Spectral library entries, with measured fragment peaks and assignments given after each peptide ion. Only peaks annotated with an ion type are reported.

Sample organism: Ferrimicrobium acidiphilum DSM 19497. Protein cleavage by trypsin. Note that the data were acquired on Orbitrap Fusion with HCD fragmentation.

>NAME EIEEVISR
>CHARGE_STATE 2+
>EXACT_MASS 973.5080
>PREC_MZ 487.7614
# Peak m/z, I(rel), assignment
102.055, 12, a1
175.118, 8, y1
215.139, 46, a2
225.124, 14, b2-H2O
259.092, 17, int(EE)
262.152, 38, y2
354.162, 13, b3-H2O
375.236, 45, y3
474.304, 44, y4
483.212, 15, b4-H2O
603.349, 48, y5
714.385, 14, y6-H2O
732.391, 100, y6
$$$$
Posterior probability: 99%

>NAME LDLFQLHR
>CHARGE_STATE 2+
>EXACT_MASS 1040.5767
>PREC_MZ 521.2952
# Peak m/z, I(rel), assignment
101.071, 3, imm(Q)
110.071, 4, imm(H)
120.081, 15, imm(F)
175.119, 32, y1
201.124, 23, a2
229.119, 39, b2
276.135, 6, int(FQ)
312.178, 22, y2
342.203, 21, b3
350.699, 22, y5++
407.241, 24, y6++
425.263, 36, y3
456.243, 5, y7-NH3++
464.755, 17, y7++
535.310, 7, y4-H2O
536.298, 4, y4-NH3
553.323, 62, y4
683.360, 8, y5-NH3
700.391, 100, y5
813.477, 55, y6
928.505, 58, y7
$$$$
Posterior probability: 99%

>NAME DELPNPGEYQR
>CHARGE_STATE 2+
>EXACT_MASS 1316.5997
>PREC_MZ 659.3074
# Peak m/z, I(rel), assignment
175.120, 2, y1
184.108, 5, int(PN-CO)
212.103, 22, int(PN)
217.082, 8, a2
245.077, 42, b2
358.162, 5, b3
375.183, 6, y6++
432.203, 4, y7++
472.217, 2, y8-NH3++
480.731, 64, y8++
537.274, 15, y9++
650.800, 5, parent-NH3++
652.313, 4, y5
749.359, 69, y6
863.403, 12, y7
943.433, 2, y8-NH3
960.454, 100, y8
1073.548, 3, y9
$$$$
Posterior probability: 99%

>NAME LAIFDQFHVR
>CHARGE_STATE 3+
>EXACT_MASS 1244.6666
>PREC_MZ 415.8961
# Peak m/z, I(rel), assignment
120.081, 37, imm(F)
157.134, 72, a2
175.119, 14, y1
185.129, 40, b2
206.127, 2, y3++
233.165, 25, int(IF-CO)
235.108, 6, int(FD-CO)
244.093, 3, int(DQ)
261.160, 8, int(IF)
263.103, 9, int(FD)
274.188, 16, y2
335.179, 18, y5-NH3++
343.690, 5, y5++
376.187, 3, int(IFD)
391.162, 7, int(FDQ)
394.224, 4, y3-NH3
401.204, 20, y6++
411.247, 26, y3
465.733, 2, y7-H2O++
466.230, 5, y7-NH3++
474.739, 59, y7++
528.220, 3, int(DQFH)
531.281, 11, y8++
558.315, 41, y4
566.802, 6, y9++
567.300, 6, y9++ iso1
669.347, 14, y5-NH3
686.373, 49, y5
784.378, 9, y6-NH3
801.400, 100, y6
931.445, 4, y7-NH3
948.467, 93, y7
$$$$
Posterior probability: 99%